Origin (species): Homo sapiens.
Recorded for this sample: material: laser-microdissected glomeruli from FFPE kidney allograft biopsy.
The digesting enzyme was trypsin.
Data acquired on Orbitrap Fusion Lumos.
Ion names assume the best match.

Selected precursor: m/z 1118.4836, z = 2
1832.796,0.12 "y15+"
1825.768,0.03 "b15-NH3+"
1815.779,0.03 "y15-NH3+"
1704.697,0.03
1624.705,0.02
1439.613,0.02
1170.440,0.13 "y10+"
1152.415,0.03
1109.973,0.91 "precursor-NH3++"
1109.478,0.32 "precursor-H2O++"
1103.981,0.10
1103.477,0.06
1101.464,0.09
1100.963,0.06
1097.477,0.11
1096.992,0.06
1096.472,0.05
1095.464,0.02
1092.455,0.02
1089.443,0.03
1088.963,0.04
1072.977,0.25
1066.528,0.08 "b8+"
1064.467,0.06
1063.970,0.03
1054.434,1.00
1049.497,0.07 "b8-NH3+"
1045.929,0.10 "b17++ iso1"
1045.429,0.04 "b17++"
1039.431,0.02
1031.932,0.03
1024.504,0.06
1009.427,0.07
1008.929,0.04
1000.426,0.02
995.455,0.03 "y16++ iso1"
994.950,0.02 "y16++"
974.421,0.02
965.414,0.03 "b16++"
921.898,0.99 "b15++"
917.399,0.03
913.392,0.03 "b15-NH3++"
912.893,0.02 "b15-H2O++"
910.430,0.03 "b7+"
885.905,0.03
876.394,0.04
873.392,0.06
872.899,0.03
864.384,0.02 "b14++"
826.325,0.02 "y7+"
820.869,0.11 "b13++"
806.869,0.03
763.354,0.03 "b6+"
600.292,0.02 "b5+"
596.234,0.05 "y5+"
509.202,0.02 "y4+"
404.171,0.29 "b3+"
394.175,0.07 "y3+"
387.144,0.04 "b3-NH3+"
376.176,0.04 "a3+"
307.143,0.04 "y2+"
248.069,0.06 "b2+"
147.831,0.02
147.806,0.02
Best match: SC[Carbamidomethyl]RPVYFRPSC[Carbamidomethyl]TESDSC[Carbamidomethyl]K
Match probability: 0.99
Lower-ranked matches: -
Modifications: carbamidomethylation on C2, carbamidomethylation on C11 and carbamidomethylation on C17 | Mass error: +0.9 ppm | Intensity explained: 60% | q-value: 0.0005 | From protein: Keratin-associated protein 16-1 (KRTAP16-1, A8MUX0) | Order not fixed by the main ion series: S1-C2, P4-V5, P9-C11, T12-E13